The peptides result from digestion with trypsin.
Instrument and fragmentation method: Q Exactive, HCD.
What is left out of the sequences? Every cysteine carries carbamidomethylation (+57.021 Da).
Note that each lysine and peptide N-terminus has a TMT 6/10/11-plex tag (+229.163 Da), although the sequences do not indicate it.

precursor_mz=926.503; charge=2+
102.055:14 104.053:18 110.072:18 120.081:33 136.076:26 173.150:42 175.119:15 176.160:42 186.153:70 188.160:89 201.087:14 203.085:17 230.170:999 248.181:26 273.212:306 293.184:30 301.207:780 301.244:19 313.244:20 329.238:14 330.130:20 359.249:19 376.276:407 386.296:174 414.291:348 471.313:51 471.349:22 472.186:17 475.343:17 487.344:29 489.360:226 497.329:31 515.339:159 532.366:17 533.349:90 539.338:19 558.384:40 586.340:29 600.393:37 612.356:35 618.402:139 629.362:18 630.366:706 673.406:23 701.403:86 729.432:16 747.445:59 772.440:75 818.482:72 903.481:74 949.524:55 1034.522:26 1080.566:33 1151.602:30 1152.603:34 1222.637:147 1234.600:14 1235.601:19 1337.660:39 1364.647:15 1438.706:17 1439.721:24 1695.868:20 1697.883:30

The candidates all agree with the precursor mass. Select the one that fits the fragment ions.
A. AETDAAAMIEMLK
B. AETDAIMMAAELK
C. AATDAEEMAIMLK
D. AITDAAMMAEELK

Option D. The b and y ions that match come to 3 for A, 5 for B, 3 for C and 20 for D.

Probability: 0.99
Assigned peaks:
| m/z | ion |
|---|---|
| 102.055 | immonium E |
| 104.053 | immonium M |
| 201.087 | internal AE |
| 203.085 | internal AM |
| 230.170 | whole tag |
| 273.212 | a1 |
| 301.207 | b1 |
| 330.130 | internal AEE |
| 359.249 | y1-NH3 |
| 376.276 | y1 |
| 386.296 | a2 |
| 414.291 | b2 |
| 471.349 | y2-H2O |
| 487.344 | a3 |
| 489.360 | y2 |
| 497.329 | b3-H2O |
| 515.339 | b3 |
| 600.393 | y3-H2O |
| 612.356 | b4-H2O |
| 618.402 | y3 |
| 630.366 | b4 |
| 673.406 | a5 |
| 701.403 | b5 |
| 729.432 | y4-H2O |
| 747.445 | y4 |
| 772.440 | b6 |
| 818.482 | y5 |
| 903.481 | b7 |
| 949.524 | y6 |
| 1034.522 | b8 |
| 1080.566 | y7 |
| 1151.602 | y8 |
| 1152.603 | y8 13C |
| 1222.637 | y9 |
| 1234.600 | b10 |
| 1235.601 | b10 13C |
| 1337.660 | y10 |
| 1438.706 | y11 |
| 1439.721 | y11 13C |